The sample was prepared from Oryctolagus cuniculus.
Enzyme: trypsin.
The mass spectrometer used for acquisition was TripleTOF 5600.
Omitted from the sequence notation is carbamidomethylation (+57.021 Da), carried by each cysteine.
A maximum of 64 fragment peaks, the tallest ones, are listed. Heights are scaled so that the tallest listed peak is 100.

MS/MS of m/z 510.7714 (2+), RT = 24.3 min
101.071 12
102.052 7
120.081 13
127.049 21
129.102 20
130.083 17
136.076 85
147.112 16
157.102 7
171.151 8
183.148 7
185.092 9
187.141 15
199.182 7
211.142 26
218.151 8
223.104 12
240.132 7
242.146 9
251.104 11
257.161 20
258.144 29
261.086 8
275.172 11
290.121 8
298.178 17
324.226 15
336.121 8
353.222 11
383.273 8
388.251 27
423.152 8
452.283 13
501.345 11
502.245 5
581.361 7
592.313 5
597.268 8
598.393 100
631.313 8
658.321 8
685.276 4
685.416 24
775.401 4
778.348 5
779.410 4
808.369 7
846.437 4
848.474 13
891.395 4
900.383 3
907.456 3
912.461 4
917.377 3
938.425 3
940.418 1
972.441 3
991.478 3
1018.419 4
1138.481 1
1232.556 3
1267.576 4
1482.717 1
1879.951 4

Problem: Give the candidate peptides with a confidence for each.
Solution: GDYSPLLQK (99%)

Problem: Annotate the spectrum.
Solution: 147.112 y1+, 275.172 y2+, 388.251 y3+, 501.345 y4+, 598.393 y5+, 685.416 y6+, 848.474 y7+, 336.121 b3+, 423.152 b4+, 129.102 y1-H2O+, 257.161 y2-H2O+, 258.144 y2-NH3+, 581.361 y5-NH3+, 185.092 internal-SP, 251.104 internal-YS, 298.178 internal-SPL, 101.071 Imm-Q, 136.076 Imm-Y

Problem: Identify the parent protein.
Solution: Dipeptidyl peptidase 3 (DPP3, G1T090), residues 249 to 257.

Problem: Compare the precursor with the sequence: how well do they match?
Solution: A theoretical m/z of 510.7717 puts the error at -0.5 ppm.

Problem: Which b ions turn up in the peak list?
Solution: b3 and b4.

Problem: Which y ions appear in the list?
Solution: y1, y2, y3, y4, y5, y6 and y7.